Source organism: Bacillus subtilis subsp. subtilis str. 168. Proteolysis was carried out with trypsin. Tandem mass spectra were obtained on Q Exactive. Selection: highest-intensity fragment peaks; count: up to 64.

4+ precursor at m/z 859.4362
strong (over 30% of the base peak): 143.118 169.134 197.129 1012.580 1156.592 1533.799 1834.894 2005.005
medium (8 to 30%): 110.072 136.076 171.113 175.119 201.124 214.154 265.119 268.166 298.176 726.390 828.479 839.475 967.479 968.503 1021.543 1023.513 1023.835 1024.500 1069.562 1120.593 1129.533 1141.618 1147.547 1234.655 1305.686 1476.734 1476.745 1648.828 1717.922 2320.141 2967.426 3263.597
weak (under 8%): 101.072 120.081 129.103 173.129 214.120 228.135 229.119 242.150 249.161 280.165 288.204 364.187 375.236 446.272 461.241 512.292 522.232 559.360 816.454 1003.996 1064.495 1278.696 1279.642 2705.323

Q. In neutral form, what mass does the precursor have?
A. 3433.716 Da; that is (m/z − 1.00728) times 4.

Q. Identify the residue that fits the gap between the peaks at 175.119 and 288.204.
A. A difference of 113.085 is observed; it matches leucine or isoleucine (L/I), residue mass 113.084.

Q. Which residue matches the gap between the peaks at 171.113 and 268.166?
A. The distance between the peaks is 97.053, which fits the residue mass of proline (P), 97.053.

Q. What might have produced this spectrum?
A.
* GLPVTYVFTHDSIAVGEDGPTHEPVEQLASLR | 99%

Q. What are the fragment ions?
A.
ion	m/z
immonium Q	101.072
immonium H	110.072
immonium F	120.081
immonium Y	136.076
a2	143.118
internal PV-CO	169.134
b2	171.113
internal VT-CO	173.129
y1	175.119
internal PV	197.129
internal VT	201.124
internal QL-CO	214.154
internal AVG	228.135
internal VE	229.119
internal QL	242.150
internal TY	265.119
b3	268.166
internal PVT-H2O	280.165
y2	288.204
internal PVT	298.176
internal VTY	364.187
y3	375.236
y4	446.272
internal PVTY	461.241
y5	559.360
y7	816.454
y18++	967.479
y9	1012.580
y28+++	1023.513
y10	1141.618
b22++	1147.547
y11	1278.696
y24++	1279.642
y14	1533.799
y15	1648.828
y17	1834.894
y19	2005.005
y22	2320.141
y25	2705.323
y27	2967.426

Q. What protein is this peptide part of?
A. Transketolase (tkt, P45694), residues 452 to 483.

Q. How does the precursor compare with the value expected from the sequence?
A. Theoretical m/z 859.4361; mass error +0.1 ppm.

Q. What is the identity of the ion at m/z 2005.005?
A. The signal at m/z 2005.005 corresponds to y19, namely the last 19 residues (AVGEDGPTHEPVEQLASLR), charge 1+.

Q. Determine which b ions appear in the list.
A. b2, b3 and b22.